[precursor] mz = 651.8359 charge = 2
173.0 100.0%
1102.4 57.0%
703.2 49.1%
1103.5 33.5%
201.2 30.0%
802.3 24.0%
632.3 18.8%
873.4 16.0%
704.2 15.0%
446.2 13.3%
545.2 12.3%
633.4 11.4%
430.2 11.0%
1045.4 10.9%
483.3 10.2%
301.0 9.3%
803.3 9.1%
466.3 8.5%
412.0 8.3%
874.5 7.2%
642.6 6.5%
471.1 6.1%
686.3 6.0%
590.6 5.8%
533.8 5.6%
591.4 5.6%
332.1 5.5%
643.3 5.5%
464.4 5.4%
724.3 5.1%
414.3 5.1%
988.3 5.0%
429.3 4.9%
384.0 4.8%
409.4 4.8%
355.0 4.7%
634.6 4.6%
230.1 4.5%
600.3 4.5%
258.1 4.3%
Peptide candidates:
1. SIGGDAVASVNGQK	0.99
PTMs: none | Molecular formula: C53H91N17O21 | Theoretical neutral mass: 1301.6575 Da | Matched intensity: 81% | Cleavages seen: 10 of 13 | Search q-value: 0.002 | Precursor neutral mass: 1301.657 Da | Residues the ladder does not order: S1-I2, G12-K14
Identified fragments:
| m/z | ion |
|---|---|
| 173.0 | a2 |
| 201.2 | b2 |
| 230.1 | a3 |
| 332.1 | y3 |
| 412.0 | b5-H2O |
| 430.2 | b5 |
| 446.2 | y4 |
| 483.3 | b6-H2O |
| 545.2 | y5 |
| 600.3 | b7 |
| 632.3 | y6 |
| 686.3 | y7-NH3 |
| 703.2 | y7 |
| 704.2 | y7+i |
| 802.3 | y8 |
| 803.3 | y8+i |
| 873.4 | y9 |
| 874.5 | y9+i |
| 988.3 | y10 |
| 1045.4 | y11 |
| 1102.4 | y12 |
| 1103.5 | y12+i |

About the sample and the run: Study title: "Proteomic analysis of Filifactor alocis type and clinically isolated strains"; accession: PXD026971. Sample origin: Filifactor alocis. Experimental condition: material: cells; medium: fastidious anaerobe agar; time: 3 days; extract: tryptic digest (PreOmics iST). The sample was digested using trypsin. Spectra from Orbitrap Fusion, fragmentation method HCD. Low-resolution MS/MS; allow 0.5 m/z on fragment masses.